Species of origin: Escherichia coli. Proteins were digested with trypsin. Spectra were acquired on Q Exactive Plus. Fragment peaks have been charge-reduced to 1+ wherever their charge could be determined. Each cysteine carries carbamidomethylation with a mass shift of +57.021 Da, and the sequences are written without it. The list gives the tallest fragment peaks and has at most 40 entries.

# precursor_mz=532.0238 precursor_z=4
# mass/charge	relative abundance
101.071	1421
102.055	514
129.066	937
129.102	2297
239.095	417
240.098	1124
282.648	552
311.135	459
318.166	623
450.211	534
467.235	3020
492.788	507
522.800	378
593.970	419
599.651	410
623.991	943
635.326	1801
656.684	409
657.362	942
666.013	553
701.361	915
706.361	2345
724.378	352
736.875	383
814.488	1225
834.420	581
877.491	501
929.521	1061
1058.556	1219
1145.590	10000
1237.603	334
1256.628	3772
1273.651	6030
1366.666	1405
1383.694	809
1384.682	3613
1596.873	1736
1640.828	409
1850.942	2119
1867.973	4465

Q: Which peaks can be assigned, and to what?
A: y(6) at 814.488, y(7) at 929.521, y(8) at 1058.556, y(9) at 1145.590, y(10) at 1273.651, y(11)^2 at 701.361, y(12)^2 at 736.875, y(14) at 1640.828, y(15)^3 at 599.651, y(16) at 1867.973, y(17)^3 at 666.013, b(7) at 724.378, y(10)-NH3 at 1256.628, y(11)-H2O at 1383.694, y(11)-NH3 at 1384.682, y(16)-NH3 at 1850.942, b(2)-H2O at 240.098, b(3)-H2O at 311.135, b(4)-H2O at 467.235, b(5)-H2O^2 at 282.648, b(6)-H2O at 635.326, b(6)-H2O^2 at 318.166, b(7)-H2O at 706.361, b(8)-H2O at 834.420, a(1) at 102.055, imm(Q) at 101.071

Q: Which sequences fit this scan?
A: EQARPAAQQSEDELLRQR (99%)

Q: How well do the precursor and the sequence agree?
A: m/z (calc) = 532.0241; error = -0.5 ppm.

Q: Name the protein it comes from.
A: Uncharacterized GST-like protein YibF (yibF, P0ACA1), residues 110 to 127.

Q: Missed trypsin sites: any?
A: Missed cleavage count: 1; located after R16.